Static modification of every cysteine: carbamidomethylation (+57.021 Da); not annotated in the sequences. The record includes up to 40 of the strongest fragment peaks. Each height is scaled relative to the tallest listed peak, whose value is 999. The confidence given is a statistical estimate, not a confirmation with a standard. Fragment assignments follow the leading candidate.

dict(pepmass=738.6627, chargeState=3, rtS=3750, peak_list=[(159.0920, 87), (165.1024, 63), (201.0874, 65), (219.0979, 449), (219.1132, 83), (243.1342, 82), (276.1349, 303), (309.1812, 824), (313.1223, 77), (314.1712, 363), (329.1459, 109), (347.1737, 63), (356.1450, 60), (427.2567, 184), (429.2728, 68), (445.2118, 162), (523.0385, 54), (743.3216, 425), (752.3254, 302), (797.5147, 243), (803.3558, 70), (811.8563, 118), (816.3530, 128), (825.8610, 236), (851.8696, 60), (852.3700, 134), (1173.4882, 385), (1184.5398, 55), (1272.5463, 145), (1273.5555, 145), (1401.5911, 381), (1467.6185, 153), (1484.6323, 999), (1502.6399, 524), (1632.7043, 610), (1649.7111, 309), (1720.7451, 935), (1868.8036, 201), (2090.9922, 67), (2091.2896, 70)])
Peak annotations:
| m/z | ion |
|---|---|
| 219.10 | y2 +AE |
| 811.86 | y14++ |
| 356.15 | b3 +PEE |
| 1173.49 | b10 |
| 1272.55 | b11 +V |
| 1401.59 | b12 +E |
| 1502.64 | b13 +T |
| 1649.71 | b14 +F |
| 1720.75 | b15 +A |
| 201.09 | y2-H2O |
| 329.15 | y3-H2O |
| 1467.62 | y13-H2O |
| 1484.63 | b13-H2O |
| 816.35 | b14-H2O++ |
| 851.87 | b15-H2O++ |
| 219.11 | FA internal |
| 276.13 | FQ internal |
| 347.17 | AFQ internal |
| 1273.56 | b11 13C |
Top hit: PEEVHHGEEEVETFAFQAE - very likely
Modified residues: none; Theoretical neutral mass: 2212.9549 Da; Intensity explained: 55%; Cleavages seen: 9 of 18

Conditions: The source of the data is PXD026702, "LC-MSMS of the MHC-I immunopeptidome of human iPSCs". Taxonomy: Homo sapiens. Recorded for this sample: strain: Fibro-iPSC; material: cells; treatment: untreated; extract: MHC class I immunoprecipitation (W6/32). The samples were not digested with a protease. The measurements were made on Q Exactive HF.